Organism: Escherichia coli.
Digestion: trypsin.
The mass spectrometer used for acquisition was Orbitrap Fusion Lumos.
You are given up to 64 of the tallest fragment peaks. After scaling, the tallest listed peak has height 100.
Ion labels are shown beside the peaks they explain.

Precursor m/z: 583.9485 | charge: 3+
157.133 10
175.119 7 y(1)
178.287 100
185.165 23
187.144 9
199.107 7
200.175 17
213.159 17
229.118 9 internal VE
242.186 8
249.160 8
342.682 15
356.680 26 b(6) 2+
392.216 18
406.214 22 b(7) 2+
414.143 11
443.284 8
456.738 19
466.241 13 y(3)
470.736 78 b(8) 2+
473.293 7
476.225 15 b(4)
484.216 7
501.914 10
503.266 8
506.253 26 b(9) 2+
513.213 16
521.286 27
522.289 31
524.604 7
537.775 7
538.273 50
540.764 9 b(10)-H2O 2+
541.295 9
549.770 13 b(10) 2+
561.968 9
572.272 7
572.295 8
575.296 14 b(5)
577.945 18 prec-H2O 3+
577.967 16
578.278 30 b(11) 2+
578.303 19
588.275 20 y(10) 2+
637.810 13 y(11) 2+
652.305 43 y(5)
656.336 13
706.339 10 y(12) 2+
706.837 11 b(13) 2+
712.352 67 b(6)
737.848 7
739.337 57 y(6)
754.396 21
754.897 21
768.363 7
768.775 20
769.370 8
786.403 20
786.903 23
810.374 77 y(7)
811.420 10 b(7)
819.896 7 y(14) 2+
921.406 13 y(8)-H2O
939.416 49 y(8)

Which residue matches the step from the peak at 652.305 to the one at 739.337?
For a gap of 87.032, the match is serine (S), with residue mass 87.032.

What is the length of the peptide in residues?
Its length is 15 residues.

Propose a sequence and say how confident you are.
(-17.03)-QNLHVHVEASGEQYR (confidence 0.99)